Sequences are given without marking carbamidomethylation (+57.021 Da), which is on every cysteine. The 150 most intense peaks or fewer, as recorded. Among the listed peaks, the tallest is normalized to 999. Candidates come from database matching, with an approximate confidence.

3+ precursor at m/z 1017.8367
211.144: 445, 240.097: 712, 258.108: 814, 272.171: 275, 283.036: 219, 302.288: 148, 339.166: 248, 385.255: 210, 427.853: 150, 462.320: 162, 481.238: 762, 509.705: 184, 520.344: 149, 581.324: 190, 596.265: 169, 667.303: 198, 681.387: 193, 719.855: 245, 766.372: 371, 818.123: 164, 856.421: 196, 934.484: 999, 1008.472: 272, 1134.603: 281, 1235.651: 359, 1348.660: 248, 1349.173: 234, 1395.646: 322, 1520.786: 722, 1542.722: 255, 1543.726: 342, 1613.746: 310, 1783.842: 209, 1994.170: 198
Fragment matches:
481.238,y5
596.265,y6 +D
667.303,y7 +A
766.372,y8 +V
1395.646,y13
1542.722,y14 +F
1613.746,y15 +A
1783.842,y17 +GL
258.108,b2 +EQ
240.097,b2-H2O
339.166,b3-H2O
211.144,int. PI
1543.726,y14 M+1
Rank 1: EQVPILGSNVACGLAFTDYHIVADGYGGK (prob. 90%)
Mods: only the fixed ones; Formula: C136H207N35O43S; Precursor error: +2.5 ppm; Intensity explained: 47%; Cleavages seen: 9 of 28; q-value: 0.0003; Organism: Sparus aurata

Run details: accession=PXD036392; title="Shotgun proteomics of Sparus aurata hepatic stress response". Organism of origin: Sparus aurata. Sample details: material: liver; trial: net handling; time: 45 days. Protein digestion was performed with trypsin. The data come from Q Exactive.